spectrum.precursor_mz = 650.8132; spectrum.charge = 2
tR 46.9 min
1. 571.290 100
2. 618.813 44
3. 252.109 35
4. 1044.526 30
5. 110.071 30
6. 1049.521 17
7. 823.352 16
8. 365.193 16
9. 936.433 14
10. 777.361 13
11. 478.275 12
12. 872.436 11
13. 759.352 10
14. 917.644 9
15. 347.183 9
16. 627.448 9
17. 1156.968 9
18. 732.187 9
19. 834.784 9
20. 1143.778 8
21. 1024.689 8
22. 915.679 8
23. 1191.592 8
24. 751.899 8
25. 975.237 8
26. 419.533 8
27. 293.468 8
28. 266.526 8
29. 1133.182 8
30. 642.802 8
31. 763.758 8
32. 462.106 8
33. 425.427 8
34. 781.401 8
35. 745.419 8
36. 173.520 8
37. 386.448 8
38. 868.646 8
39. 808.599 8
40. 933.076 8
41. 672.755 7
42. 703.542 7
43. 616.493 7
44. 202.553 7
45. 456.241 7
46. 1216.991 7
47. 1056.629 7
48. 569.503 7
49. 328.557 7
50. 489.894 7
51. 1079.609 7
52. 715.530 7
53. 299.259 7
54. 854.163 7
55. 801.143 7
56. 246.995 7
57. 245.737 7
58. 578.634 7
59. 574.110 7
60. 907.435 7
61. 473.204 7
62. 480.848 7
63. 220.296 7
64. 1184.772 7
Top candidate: HNLLGVM(ox)DEEK (fairly high)
Modified residues: oxidation on M7
Mass error: -0.8 ppm
Bonds covered: 4 of 10
Observed mass: 1299.612 Da
Residues whose order the peaks leave open: H1-N2, G5-M7, D8-K11
Explained peaks:
* 823.352 = y7
* 936.433 = y8
* 1049.521 = y9
* 252.109 = b2
* 365.193 = b3
* 478.275 = b4
* 781.401 = b7
* 759.352 = y7-CH4SO
* 872.436 = y8-CH4SO
* 347.183 = b3-H2O
* 618.813 = precursor-CH4SO(2+)
* 110.071 = imm. H

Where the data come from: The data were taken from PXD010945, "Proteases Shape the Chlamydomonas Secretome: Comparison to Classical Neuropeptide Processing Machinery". The biological source of the sample is Chlamydomonas reinhardtii. Sample conditions: material: soluble secretome of mating gametes; extract: SDS-PAGE gel slice, tryptic digest. Proteins were subjected to digestion with trypsin. The mass spectrometer used for acquisition was Orbitrap Fusion.